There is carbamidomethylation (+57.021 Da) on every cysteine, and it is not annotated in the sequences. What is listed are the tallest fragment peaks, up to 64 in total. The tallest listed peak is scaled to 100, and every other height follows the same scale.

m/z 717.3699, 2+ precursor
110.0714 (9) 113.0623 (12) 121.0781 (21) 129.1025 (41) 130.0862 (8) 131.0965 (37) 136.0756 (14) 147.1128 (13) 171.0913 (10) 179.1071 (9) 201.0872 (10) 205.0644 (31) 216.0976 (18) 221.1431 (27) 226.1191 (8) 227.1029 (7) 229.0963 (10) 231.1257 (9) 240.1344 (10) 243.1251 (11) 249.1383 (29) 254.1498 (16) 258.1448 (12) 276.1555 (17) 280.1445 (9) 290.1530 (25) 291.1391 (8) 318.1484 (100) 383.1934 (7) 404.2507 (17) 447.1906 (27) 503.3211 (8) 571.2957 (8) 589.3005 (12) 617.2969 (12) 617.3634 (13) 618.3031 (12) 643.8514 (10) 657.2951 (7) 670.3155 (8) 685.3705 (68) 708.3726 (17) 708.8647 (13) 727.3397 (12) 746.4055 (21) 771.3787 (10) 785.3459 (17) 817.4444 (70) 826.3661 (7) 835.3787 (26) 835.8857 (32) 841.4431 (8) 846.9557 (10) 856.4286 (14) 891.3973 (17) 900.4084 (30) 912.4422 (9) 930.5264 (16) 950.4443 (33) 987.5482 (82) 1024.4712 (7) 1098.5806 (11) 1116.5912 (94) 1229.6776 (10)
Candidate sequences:
1) M(ox)GIEGIAENVKEK: almost certain
Modified residues: oxidation on M1 | Molecular formula: C60H104N16O22S | Calculated monoisotopic mass: 1432.7232 Da | Mass error: +1.4 ppm | Cleavages seen: 12 of 12 | From protein: Glutamate decarboxylase 2 (GAD2, Q42472) | Location: 454-466 | Neutral mass: 1432.725 Da | Order not fixed by the main ion series: none
Peak identities: y1 147.1128; y2 276.1555; y3 404.2507; y4 503.3211; y5 617.3634; y6 746.4055; y7 817.4444; y8 930.5264; y9 987.5482; y10 1116.5912; y11 1229.6776; y12^2+ 643.8514; b2 205.0644; b3 318.1484; b4 447.1906; b6 617.2969; y1-H2O 129.1025; y1-NH3 130.0862; y2-H2O 258.1448; y10-H2O 1098.5806; b3-CH4SO 254.1498; b4-CH4SO 383.1934; a3 290.1530; a6 589.3005; parent-CH4SO^2+ 685.3705; internal AE 201.0872

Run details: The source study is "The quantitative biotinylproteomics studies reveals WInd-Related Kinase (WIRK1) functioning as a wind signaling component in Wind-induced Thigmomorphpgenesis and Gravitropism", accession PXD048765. The sample is from Arabidopsis thaliana. Aerial tissue urea extraction, streptavidin enrichment of biotinylproteins, SDS-PAGE in-gel trypsin digestion, streptavidin enrichment of biotinylpeptides, C18 nanoLC, Orbitrap Fusion Lumos, HCD, data-dependent acquisition. The sample: material: aerial parts; treatment: wind 4 m/s for 5 min; genotype: MKK2-TurboID transgenic. The experiment used Orbitrap Fusion Lumos as its mass spectrometer.